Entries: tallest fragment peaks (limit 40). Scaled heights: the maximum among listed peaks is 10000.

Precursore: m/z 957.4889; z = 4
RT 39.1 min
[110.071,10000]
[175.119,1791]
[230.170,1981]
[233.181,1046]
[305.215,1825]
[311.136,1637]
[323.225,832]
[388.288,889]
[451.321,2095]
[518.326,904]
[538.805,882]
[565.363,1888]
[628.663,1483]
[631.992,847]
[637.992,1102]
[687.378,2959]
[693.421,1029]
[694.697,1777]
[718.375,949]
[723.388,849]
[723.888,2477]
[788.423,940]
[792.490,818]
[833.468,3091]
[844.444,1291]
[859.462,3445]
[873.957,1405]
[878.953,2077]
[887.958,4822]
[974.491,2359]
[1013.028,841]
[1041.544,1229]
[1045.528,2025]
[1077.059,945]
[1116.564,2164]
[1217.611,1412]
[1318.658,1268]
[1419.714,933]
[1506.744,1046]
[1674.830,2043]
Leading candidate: [TMTpro]-NVLSDSRPAMAPGSSHLGAPASTTTAADATPSGSLAR
Confidence: 0.99
Modifications: a TMTpro tag on the N-terminus; Calculated mass: 3825.9240 Da; Bonds covered: 21 of 36; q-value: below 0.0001; Neutral mass: 3825.926 Da
Fragment matches:
mz,ion
110.071,H immonium
175.119,y_1+
305.215,intact tag
518.326,b_2+
538.805,b_7++
637.992,b_16+++
687.378,y_7+
694.697,b_18+++
718.375,b_19+++
723.888,b_11++
788.423,y_8+
833.468,b_5+
844.444,b_14++
859.462,y_9+
878.953,b_15-H2O++
887.958,b_15++
974.491,y_10+
1013.028,b_17++
1041.544,b_18++
1045.528,y_11+
1077.059,b_19++
1116.564,y_12+
1217.611,y_13+
1318.658,y_14+
1419.714,y_15+
1506.744,y_16+
1674.830,y_18+

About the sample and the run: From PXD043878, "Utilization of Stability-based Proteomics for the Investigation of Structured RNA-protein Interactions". The sample analysed here came from Homo sapiens. The proteins underwent trypsin digestion. Data were collected with HCD fragmentation on Orbitrap Exploris 480.